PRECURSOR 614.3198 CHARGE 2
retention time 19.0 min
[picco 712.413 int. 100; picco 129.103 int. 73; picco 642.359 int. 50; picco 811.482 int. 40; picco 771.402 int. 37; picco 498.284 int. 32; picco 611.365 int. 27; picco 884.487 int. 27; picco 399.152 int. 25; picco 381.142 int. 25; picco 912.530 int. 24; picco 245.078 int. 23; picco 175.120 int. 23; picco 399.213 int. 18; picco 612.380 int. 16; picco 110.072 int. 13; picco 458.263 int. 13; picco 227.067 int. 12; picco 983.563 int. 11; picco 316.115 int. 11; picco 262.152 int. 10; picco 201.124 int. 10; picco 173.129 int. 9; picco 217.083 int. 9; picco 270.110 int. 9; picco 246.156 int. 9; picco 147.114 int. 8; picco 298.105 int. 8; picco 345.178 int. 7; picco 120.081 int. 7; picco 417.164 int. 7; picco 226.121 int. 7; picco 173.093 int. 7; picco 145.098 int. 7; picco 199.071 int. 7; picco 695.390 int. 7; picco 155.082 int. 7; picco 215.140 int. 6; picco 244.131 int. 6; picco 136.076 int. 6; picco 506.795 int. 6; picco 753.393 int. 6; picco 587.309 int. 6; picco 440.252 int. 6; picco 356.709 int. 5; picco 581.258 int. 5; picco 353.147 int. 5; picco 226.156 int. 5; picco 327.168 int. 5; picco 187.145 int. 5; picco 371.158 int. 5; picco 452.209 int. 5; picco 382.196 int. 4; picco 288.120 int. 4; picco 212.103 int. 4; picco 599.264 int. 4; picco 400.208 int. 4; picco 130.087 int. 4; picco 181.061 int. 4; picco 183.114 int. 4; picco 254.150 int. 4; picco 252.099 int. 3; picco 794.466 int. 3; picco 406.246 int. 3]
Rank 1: EDATVTIVHSR - 99%
Mods: none
Calculated monoisotopic mass: 1226.6255 Da
Backbone bonds with an ion: 9 of 10
Measured neutral mass: 1226.625 Da
Stretches of unproven order: E1-D2
Labelled peaks: y1 = 175.120, y2 = 262.152, y3 = 399.213, y4 = 498.284, y5 = 611.365, y6 = 712.413, y6 2+ = 356.709, y7 = 811.482, y7 2+ = 406.246, y8 = 912.530, y9 = 983.563, b2 = 245.078, b3 = 316.115, b4 = 417.164, y6-NH3 = 695.390, b2-H2O = 227.067, b3-H2O = 298.105, b4-H2O = 399.152, b6-H2O = 599.264, a2 = 217.083, a3 = 288.120, int AT-CO = 145.098, int AT-H2O = 155.082, int AT = 173.093, int TV-CO = 173.129, int TV-H2O = 183.114, int TI-CO = 187.145, int TV = 201.124, int TI = 215.140, imm. H = 110.072

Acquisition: Digestion of the proteins employed trypsin. Fragmentation was done with HCD.